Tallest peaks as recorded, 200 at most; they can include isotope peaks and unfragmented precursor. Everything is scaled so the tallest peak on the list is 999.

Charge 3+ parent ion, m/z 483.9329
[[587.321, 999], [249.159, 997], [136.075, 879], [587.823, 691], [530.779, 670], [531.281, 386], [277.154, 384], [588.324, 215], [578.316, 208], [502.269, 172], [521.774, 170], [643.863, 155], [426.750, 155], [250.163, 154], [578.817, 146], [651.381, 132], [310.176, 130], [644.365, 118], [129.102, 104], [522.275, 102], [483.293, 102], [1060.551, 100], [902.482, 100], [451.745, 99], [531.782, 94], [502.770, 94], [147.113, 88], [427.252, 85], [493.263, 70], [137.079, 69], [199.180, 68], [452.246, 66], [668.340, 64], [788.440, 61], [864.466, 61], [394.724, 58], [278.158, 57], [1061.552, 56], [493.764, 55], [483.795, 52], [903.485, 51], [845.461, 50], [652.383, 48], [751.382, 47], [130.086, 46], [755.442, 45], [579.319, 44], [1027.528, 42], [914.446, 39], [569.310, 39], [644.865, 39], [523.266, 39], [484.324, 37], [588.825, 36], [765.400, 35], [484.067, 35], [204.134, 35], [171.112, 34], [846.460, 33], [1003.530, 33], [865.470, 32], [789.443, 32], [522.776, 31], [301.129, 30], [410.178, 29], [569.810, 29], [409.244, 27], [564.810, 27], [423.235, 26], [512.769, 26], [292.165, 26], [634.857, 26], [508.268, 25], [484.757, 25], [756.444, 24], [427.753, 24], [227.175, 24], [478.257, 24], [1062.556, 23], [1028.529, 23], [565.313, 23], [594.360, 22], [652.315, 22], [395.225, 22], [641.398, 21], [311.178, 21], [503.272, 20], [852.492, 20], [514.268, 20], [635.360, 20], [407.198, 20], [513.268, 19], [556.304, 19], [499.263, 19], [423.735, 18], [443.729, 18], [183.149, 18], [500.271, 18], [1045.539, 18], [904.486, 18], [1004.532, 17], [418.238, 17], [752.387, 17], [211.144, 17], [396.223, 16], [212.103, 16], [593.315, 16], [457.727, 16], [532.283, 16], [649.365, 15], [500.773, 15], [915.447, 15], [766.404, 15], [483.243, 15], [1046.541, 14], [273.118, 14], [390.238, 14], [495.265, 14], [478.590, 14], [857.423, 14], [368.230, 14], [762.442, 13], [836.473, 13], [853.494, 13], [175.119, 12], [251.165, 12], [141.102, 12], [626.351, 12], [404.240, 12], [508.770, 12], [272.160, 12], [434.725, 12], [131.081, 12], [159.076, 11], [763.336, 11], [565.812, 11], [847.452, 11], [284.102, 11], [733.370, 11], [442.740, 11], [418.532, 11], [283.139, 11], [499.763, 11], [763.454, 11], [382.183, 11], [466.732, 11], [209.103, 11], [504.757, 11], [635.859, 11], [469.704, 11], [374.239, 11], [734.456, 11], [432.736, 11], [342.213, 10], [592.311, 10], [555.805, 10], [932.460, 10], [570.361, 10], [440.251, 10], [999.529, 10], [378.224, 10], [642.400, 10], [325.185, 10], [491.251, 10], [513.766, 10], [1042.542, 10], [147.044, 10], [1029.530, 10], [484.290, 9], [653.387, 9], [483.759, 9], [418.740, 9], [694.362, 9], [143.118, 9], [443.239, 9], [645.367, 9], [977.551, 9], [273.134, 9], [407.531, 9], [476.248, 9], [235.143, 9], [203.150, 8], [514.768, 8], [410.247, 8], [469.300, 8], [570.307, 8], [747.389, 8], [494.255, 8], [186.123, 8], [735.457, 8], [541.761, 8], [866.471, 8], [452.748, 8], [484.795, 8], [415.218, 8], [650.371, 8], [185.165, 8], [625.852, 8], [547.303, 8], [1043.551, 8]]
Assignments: 147.113 [y1], 310.176 [y2], 409.244 [y3], 594.360 [y4], 651.381 [y5], 788.440 [y6], 394.724 [y6++], 845.461 [y7], 423.235 [y7++], 902.482 [y8], 451.745 [y8++], 1003.530 [y9], 502.269 [y9++], 1060.551 [y10], 530.779 [y10++], 587.321 [y11++], 643.863 [y12++], 277.154 [b2], 390.238 [b3], 129.102 [y1-H2O], 130.086 [y1-NH3], 292.165 [y2-H2O], 493.263 [y9-H2O++], 1042.542 [y10-H2O], 521.774 [y10-H2O++], 578.316 [y11-H2O++], 634.857 [y12-H2O++], 249.159 [a2], 478.257 [p-NH3+++], 131.081 [internal GT-CO], 143.118 [internal IG-CO], 159.076 [internal GT], 171.112 [internal IG], 199.180 [internal LI-CO], 227.175 [internal LI], 272.160 [internal IGT], 273.118 [internal GTGG], 342.213 [internal GK[+57.0215]V], 136.075 [imm(Y)], 137.079 [imm(Y) M+1], 250.163 [a2 M+1], 251.165 [a2 M+2], 278.158 [b2 M+1], 311.178 [y2 M+1], 395.225 [y6++ M+1], 410.247 [y3 M+1], 423.735 [y7++ M+1], 452.246 [y8++ M+1], 452.748 [y8++ M+2], 478.590 [p-NH3+++ M+1], 493.764 [y9-H2O++ M+1], 502.770 [y9++ M+1], 503.272 [y9++ M+2], 522.275 [y10-H2O++ M+1], 522.776 [y10-H2O++ M+2], 531.281 [y10++ M+1], 531.782 [y10++ M+2], 532.283 [y10++ M+3], 578.817 [y11-H2O++ M+1], 579.319 [y11-H2O++ M+2], 587.823 [y11++ M+1], 588.324 [y11++ M+2], 588.825 [y11++ M+3], 635.360 [y12-H2O++ M+1], 635.859 [y12-H2O++ M+2], 644.365 [y12++ M+1], 644.865 [y12++ M+2], 645.367 [y12++ M+3], 652.383 [y5 M+1], 653.387 [y5 M+2], 789.443 [y6 M+1], 846.460 [y7 M+1], 903.485 [y8 M+1], 904.486 [y8 M+2], 1004.532 [y9 M+1], 1043.551 [y10-H2O M+1], 1061.552 [y10 M+1], 1062.556 [y10 M+2]
What it could be: {"YLIGTGGHGK[+57.0215]VYK": "90%"}
PTMs: carbamidomethylation on K10
Elemental formula: C67H104N18O18
Calculated mass: 1448.7776 Da
Share of listed intensity explained: 79%
Bonds covered: 12 of 12
Observed mass: 1448.777 Da
Stretches of unproven order: none

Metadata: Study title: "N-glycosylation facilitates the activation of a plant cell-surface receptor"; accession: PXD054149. This one is from Arabidopsis thaliana. Sample conditions: material: seedlings, MIK2-HA gel band; genotype: 35S::MIK2-HA overexpression; time: 2 weeks; medium: 1/2 MS plates; extract: anti-HA immunoprecipitation, in-gel trypsin digest. Enzyme used for proteolysis: trypsin. Instrument = Orbitrap Fusion Lumos; fragmentation = HCD.